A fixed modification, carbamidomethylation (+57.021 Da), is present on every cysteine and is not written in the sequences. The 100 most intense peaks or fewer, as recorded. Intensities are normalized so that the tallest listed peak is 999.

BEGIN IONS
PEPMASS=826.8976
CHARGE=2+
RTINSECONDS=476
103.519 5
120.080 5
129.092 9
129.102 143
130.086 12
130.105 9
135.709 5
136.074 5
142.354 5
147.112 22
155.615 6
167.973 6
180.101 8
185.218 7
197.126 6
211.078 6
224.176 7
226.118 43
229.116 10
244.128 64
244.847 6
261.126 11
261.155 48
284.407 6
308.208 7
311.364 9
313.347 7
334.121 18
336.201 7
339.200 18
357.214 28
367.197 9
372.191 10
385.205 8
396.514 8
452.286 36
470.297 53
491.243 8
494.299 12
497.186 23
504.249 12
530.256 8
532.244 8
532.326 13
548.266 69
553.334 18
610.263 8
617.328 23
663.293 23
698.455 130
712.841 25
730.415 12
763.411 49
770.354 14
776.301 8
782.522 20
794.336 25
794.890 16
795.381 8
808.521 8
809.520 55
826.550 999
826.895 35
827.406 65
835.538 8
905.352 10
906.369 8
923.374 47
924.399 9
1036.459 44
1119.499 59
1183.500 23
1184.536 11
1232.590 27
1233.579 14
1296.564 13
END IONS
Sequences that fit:
- IDKLM(ox)IEMDGTENK (99%)
Share of listed intensity explained: 35%
Bonds covered: 12 of 13
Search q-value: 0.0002
Order not fixed by the main ion series: T11-E12
Explained peaks: {"129.102": "y1-H2O", "130.086": "y1-NH3", "130.105": "y1-H2O iso1", "147.112": "y1", "229.116": "b2", "244.128": "y2-NH3", "261.126": "internal LM(ox)", "261.155": "y2", "339.200": "b3-H2O", "357.214": "b3", "372.191": "y3-H2O", "452.286": "b4-H2O", "470.297": "b4", "491.243": "y4", "504.249": "internal DKLM(ox)", "530.256": "y5-H2O", "548.266": "y5", "553.334": "b5-CH4SO", "617.328": "b5", "663.293": "y6", "712.841": "y12²⁺", "730.415": "b6", "770.354": "y13²⁺", "794.336": "y7", "826.895": "precursor²⁺", "923.374": "y8", "1036.459": "y9", "1119.499": "y10-CH4SO", "1183.500": "y10", "1296.564": "y11"}

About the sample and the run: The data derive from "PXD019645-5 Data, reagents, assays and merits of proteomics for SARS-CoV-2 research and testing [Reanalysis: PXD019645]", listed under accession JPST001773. Protease used: trypsin. The experiment used Orbitrap Fusion Lumos as its mass spectrometer.